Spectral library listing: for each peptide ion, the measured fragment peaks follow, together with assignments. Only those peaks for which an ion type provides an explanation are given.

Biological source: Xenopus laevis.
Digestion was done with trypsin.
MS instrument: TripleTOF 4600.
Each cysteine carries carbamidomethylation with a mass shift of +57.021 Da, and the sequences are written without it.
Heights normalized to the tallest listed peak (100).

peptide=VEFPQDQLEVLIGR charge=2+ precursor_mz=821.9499
215.113 2 y2-NH3+
229.116 20 b2+
232.139 10 y2+
245.131 1 internal-FP
341.145 9 internal-PQD
345.224 10 y3+
376.184 1 b3+
458.310 14 y4+
469.208 4 internal-PQDQ
488.220 2 internal-FPQD
557.380 15 y5+
576.830 2 y10-H2O++
686.424 17 y6+
699.371 2 y12-NH3++
711.338 4 internal-PQDQLE
799.519 15 y7+
910.554 5 y8-NH3+
927.562 13 y8+
1025.561 2 y9-NH3+
1042.601 29 y9+
1153.644 8 y10-NH3+
1170.669 17 y10+
1250.686 6 y11-NH3+
1267.716 100 y11+
1414.789 33 y12+
Certainty: secure

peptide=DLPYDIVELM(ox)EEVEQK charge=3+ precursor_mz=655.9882
201.122 100 a2+
229.119 40 b2+
258.142 23 y2-NH3+
275.168 20 y2+
386.201 38 y3-H2O+
404.213 23 y3+
461.243 32 a4+
489.237 84 b4+
503.283 48 y4+
588.305 48 internal-PYDIV
604.276 15 b5+
632.330 40 y5+
717.350 85 b6+
743.375 23 y6-H2O+
761.376 82 y6+
844.413 29 y7-CH4SO+
908.403 17 y7+
1021.505 18 y8+
1150.536 48 y9+
1185.609 17 y10-CH4SO+
1249.623 33 y10+
1477.746 18 y12+
1737.850 62 y14+
Certainty: secure

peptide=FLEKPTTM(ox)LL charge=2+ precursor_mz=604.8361
233.163 84 a2+
245.191 20 y2+
261.161 28 b2+
493.269 9 y4+
560.282 9 internal-PTTM(ox)L
799.432 36 b7-H2O+
817.448 32 b7+
900.483 19 b8-CH4SO+
946.473 20 b8-H2O+
948.517 48 y8+
964.489 100 b8+
1077.571 18 b9+
Certainty: secure

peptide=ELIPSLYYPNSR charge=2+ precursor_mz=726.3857
215.140 31 a2+
225.125 3 b2-H2O+
243.134 19 b2+
359.171 3 y3-NH3+
456.225 12 y4-NH3+
461.248 4 internal-PSLY
473.252 23 y4+
548.784 14 y9++
636.318 19 y5+
781.362 2 y6-H2O+
799.381 30 y6+
912.463 17 y7+
981.485 2 y8-H2O+
999.504 25 y8+
1078.553 6 y9-H2O+
1096.551 100 y9+
1209.657 2 y10+
Certainty: secure

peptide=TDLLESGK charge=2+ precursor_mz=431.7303
204.136 4 y2+
217.081 25 b2+
291.167 27 y3+
312.163 7 b3-H2O+
330.169 11 b3+
402.201 15 y4-H2O+
420.207 30 y4+
443.254 5 b4+
533.294 46 y5+
572.300 8 b5+
628.359 6 y6-H2O+
646.380 100 y6+
743.398 5 y7-H2O+
761.410 30 y7+
862.457 54 precursor+
Certainty: secure